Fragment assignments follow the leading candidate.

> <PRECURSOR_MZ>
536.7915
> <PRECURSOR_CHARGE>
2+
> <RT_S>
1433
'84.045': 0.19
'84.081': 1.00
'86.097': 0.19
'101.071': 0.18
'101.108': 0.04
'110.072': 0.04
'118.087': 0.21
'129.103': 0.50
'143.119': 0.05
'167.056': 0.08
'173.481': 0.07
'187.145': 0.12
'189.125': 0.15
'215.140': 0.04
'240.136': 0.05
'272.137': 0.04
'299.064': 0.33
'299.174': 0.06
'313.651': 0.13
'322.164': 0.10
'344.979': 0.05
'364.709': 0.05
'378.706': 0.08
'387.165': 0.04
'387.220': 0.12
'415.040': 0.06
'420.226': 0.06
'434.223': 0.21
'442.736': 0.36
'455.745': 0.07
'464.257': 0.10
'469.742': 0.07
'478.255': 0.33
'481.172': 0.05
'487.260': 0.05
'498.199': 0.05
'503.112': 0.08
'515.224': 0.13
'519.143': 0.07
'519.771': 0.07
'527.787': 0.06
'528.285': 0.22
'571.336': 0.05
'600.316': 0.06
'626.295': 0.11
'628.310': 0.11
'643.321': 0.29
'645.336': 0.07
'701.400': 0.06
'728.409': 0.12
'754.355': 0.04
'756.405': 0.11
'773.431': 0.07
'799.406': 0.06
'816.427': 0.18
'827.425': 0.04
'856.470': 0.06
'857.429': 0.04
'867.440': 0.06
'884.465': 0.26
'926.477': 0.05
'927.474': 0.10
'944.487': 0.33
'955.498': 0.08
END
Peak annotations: 118.09 y(1) +V, 189.13 y(2) +A, 701.40 y(6), 816.43 y(7) +D, 944.49 y(8) +Q, 643.32 b(5), 322.16 b(5)^2, 756.41 b(6) +I, 378.71 b(6)^2, 884.47 b(7) +Q, 442.74 b(7)^2, 955.50 b(8) +A, 478.26 b(8)^2, 299.17 y(3)-18, 799.41 y(7)-17, 926.48 y(8)-18, 240.14 b(2)-17, 626.30 b(5)-17, 313.65 b(5)-17^2, 867.44 b(7)-17, 434.22 b(7)-17^2, 469.74 b(8)-17^2, 101.11 a(1), 728.41 a(6), 856.47 a(7), 527.79 precursor-18^2, 272.14 internal-DR, 387.17 internal-DRD, 515.22 internal-QDRD, 84.05 imm. Q-17, 84.08 imm. K-17, 86.10 imm. L/I, 101.07 imm. Q
Best match: KQDRDIQAV (confidence 0.99)
Modified residues: none; Formula: C44H77N15O16; Precursor error: +1.1 ppm; Explained intensity: 65%; Bonds covered: 7 of 8; Protein's organism: Homo sapiens; Residues the ladder does not order: R4-D5

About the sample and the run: The sample is from Homo sapiens. Sample details: run type: fraction series; strain: SK-N-MC expressing HLA-A*02:01; material: cells; health: Ewing sarcoma; treatment: interferon gamma; dose: 100 IU/mL; time: 24 h; extract: HLA class I peptides (bb7.2 immunoprecipitation); fraction: 10. The samples were not digested with a protease. Run on Orbitrap Fusion, fragmented with HCD.